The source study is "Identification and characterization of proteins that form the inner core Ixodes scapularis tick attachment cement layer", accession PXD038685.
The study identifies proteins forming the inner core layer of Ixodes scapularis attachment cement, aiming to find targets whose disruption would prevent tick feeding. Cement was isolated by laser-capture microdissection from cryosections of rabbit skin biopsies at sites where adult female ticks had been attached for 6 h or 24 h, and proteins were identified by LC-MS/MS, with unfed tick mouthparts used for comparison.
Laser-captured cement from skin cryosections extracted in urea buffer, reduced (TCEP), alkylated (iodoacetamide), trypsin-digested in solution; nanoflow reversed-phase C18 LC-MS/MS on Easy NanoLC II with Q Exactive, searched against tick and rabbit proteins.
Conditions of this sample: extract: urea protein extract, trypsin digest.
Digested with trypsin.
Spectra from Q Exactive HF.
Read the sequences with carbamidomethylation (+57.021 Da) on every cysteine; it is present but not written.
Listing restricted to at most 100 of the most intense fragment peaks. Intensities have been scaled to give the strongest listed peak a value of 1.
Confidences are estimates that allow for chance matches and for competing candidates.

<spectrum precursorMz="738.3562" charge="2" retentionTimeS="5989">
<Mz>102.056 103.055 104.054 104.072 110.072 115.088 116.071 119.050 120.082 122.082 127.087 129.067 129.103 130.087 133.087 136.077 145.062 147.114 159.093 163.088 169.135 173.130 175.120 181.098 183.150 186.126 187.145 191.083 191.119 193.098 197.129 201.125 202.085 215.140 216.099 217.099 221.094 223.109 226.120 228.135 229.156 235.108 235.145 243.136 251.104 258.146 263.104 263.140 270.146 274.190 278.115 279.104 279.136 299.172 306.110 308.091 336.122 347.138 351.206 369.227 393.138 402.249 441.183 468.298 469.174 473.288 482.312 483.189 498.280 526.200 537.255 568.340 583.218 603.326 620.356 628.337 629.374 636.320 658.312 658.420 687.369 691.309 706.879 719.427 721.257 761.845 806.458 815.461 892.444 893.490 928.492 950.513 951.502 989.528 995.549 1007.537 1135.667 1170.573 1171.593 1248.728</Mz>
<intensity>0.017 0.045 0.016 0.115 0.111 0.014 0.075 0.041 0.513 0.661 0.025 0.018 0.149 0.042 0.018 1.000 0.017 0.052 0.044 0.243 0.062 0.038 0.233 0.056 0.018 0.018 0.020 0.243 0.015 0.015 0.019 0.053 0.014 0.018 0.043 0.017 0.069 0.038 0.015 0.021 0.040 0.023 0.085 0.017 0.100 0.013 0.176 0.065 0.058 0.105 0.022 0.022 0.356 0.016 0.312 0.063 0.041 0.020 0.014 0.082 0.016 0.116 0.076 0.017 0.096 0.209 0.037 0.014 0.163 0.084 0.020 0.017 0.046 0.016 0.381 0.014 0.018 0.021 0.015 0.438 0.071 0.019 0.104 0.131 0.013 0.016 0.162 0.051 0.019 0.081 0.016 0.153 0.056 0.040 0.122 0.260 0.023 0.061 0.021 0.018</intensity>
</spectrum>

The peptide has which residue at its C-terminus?
Arginine [R].

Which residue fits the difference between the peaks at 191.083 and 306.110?
The gap is 115.027, which matches aspartate (D), residue mass 115.027.

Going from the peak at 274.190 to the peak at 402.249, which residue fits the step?
The spacing of 128.059 matches glutamine (Q), whose residue mass is 128.059.

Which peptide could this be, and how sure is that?
* [Carbamyl]-FDYGGSSVFAQVR [very likely]

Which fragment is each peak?
imm. F 120.08, imm. Y 136.08, internal GS 145.06, a1 163.09, y1 175.12, b1 191.08, internal YG-CO 193.10, internal GGS 202.09, internal YG 221.09, internal QV 228.14, y2 274.19, a2 278.12, internal AQV 299.17, b2 306.11, internal DYG 336.12, y3 402.25, a3 441.18, b3 469.17, y4 473.29, b4 526.20, b5 583.22, y5-NH3 603.33, y5 620.36, y6 719.43, y7 806.46, y8 893.49, y9 950.51, y10-H2O 989.53, y10 1007.54

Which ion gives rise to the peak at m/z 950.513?
It is y9 at m/z 950.513: the last 9 residues (GSSVFAQVR), charge 1+.

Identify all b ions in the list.
b1, b2, b3, b4 and b5.

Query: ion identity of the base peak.
The annotation at m/z 136.077 is imm. Y, which stands for the immonium ion of tyrosine.